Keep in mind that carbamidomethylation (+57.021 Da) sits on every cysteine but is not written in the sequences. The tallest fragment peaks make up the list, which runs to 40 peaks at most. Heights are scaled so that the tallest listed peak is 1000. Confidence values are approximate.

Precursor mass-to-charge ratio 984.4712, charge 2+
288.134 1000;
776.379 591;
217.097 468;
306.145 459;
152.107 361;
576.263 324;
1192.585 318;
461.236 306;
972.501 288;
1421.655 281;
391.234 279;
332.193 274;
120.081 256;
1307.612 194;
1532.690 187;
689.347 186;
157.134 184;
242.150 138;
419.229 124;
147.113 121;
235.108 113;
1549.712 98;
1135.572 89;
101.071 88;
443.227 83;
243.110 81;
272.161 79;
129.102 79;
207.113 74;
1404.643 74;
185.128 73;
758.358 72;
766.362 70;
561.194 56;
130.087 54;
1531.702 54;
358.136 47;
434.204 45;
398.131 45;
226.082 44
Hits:
  FSAIQNDGYK[+68.0262]SLDEGQK	probable
PTMs: crotonylation on K10 | Elemental formula: C86H130N22O31 | Error: +0.3 ppm | Share of listed intensity explained: 87% | Cleavages seen: 13 of 16 | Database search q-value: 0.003 | Measured neutral mass: 1966.928 Da | Specificity: one end was not made by the enzyme | Residues the ladder does not order: F1-S2, D7-G8, G15-Q16
Labelled peaks:
- 101.07: imm(Q)
- 120.08: imm(F)
- 129.10: y1-H2O
- 130.09: y1-NH3
- 147.11: y1
- 157.13: internal-AI-CO
- 185.13: internal-AI
- 207.11: a2
- 217.10: b2-H2O
- 235.11: b2
- 242.15: internal-IQ
- 243.11: internal-QN
- 272.16: internal-SAI
- 288.13: b3-H2O
- 306.15: b3
- 332.19: y3
- 358.14: internal-QND
- 391.23: a4
- 419.23: b4
- 443.23: y4-H2O
- 461.24: y4
- 576.26: y5
- 689.35: y6
- 766.36: y13-H2O 2+
- 776.38: y7
- 972.50: y8
- 1135.57: y9
- 1307.61: y11
- 1421.66: y12
- 1531.70: y13-H2O
- 1532.69: y13-NH3
- 1549.71: y13

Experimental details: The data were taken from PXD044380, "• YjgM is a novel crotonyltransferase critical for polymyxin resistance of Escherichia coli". In terms of species, the sample is from Escherichia coli. The sample: material: whole-cell protein; genotype: wild type; extract: crotonyl-lysine peptide enrichment. Proteins were proteolysed with trypsin. Setup: Q Exactive, HCD.